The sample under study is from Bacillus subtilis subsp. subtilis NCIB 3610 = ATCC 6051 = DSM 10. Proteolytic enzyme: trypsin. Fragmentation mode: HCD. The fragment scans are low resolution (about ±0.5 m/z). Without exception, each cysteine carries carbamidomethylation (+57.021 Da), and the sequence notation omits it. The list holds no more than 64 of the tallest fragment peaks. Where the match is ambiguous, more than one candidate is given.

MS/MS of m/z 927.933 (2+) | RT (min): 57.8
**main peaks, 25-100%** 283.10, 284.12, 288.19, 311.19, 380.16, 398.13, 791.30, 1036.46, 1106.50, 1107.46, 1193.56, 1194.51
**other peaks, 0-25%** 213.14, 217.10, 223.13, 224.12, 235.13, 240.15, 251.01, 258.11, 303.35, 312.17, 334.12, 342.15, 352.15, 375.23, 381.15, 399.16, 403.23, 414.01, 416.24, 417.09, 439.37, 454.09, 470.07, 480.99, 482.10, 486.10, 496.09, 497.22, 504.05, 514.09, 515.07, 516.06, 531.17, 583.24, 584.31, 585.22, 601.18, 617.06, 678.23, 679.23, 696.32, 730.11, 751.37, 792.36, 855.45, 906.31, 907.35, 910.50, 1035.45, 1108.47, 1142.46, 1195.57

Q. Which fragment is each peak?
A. 288.19 (y2 +LR), 417.09 (y3 +E), 531.17 (y4 +N), 678.23 (y5 +F), 791.30 (y6 +I), 906.31 (y7 +D), 1035.45 (y8 +E), 1106.50 (y9 +A), 1193.56 (y10 +S), 311.19 (b2 +YF), 398.13 (b3 +S), 380.16 (b3-18), 283.10 (a2), 381.15 (b3-18 iso1), 792.36 (y6 iso1)

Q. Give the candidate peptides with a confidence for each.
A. YFSYTSAEDIFNELR
Certainty: very strong, 99%

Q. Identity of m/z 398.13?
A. It is b3 at m/z 398.13: the first 3 residues (YFS), charge 1+.

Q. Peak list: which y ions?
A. y2, y3, y4, y5, y6, y7, y8, y9 and y10.